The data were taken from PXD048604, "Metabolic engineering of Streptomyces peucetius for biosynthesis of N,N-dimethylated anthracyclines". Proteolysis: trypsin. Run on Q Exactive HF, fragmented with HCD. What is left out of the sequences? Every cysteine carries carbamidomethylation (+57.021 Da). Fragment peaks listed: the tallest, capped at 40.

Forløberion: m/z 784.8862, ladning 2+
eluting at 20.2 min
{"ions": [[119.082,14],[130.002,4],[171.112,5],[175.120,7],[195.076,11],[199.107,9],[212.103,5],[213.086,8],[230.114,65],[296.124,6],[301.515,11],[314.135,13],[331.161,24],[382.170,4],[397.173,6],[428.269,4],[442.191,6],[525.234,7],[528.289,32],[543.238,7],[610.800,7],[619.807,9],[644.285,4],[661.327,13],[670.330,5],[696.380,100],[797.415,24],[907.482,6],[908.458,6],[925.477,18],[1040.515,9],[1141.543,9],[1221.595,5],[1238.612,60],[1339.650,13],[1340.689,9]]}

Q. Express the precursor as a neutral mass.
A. 1567.758 Da; that is (m/z − 1.00728) times 2.

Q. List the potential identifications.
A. TQTPTDQTPAPGQAR
Confidence in the match: confident, 99%
Lower-ranked matches: none close

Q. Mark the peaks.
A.
ion	m/z
y1	175.12
y5	528.29
y7	696.38
y8	797.42
y9	925.48
y10	1040.52
y11	1141.54
y12	1238.61
y12²⁺	619.81
y13	1339.65
y13²⁺	670.33
b2	230.11
b3	331.16
b6	644.29
y9-H2O	907.48
y9-NH3	908.46
y12-NH3	1221.60
y12-H2O²⁺	610.80
y13-H2O²⁺	661.33
b2-H2O	212.10
b2-NH3	213.09
b3-NH3	314.14
int(TP-CO)	171.11
int(TP)	199.11
int(PTDQ)	442.19
int(PTDQT)	543.24

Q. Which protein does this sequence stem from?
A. PhoH-like protein (OGH68_11515, A0ABY6I501), residues 2 to 16.

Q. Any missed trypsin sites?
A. No missed cleavages.